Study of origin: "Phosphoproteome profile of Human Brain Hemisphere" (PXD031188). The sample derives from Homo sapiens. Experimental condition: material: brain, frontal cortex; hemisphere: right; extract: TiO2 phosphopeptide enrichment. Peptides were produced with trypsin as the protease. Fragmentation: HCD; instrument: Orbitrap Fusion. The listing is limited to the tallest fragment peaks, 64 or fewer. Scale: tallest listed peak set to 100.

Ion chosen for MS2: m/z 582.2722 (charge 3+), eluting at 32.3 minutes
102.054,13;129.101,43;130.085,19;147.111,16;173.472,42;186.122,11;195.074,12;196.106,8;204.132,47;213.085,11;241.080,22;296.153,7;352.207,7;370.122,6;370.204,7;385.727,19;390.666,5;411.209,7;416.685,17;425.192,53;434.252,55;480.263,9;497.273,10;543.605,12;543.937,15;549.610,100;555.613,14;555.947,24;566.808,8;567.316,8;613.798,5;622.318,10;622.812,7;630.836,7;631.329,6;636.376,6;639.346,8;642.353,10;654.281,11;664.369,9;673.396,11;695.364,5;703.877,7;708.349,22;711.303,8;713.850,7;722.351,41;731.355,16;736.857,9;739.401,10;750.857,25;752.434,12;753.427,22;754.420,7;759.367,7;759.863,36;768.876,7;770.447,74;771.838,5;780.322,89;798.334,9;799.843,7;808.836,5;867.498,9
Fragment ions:
mz,ion
147.11,y1
204.13,y2
673.40,y6
770.45,y7
385.73,y7^2
867.50,y8
434.25,y8^2
241.08,b2
370.12,b3
654.28,b5
711.30,b6
799.84,b14^2
129.10,y1-H2O
130.09,y1-NH3
186.12,y2-H2O
752.43,y7-H2O
753.43,y7-NH3
497.27,y10-H3PO4^2
639.35,y12-H3PO4^2
703.88,y13-H3PO4^2
780.32,b7-H3PO4
390.67,b7-H3PO4^2
722.35,b13-H3PO4^2
750.86,b14-H3PO4^2
213.09,a2
549.61,precursor-H3PO4^3
664.37,int(PPLRAE)
102.05,Imm-E
Peptide call: (pyro)-QEEQRGS(ph)PPLRAEGK - confident
Modified residues: cyclisation to pyroglutamate on the N-terminus and phosphorylation on S7; Chemical formula: C69H114N23O28P; Calculated mass: 1743.7941 Da; Backbone bonds with an ion: 9 of 14; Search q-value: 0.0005; Order not fixed by the main ion series: Q1-E2, Q4-R5, L10-E13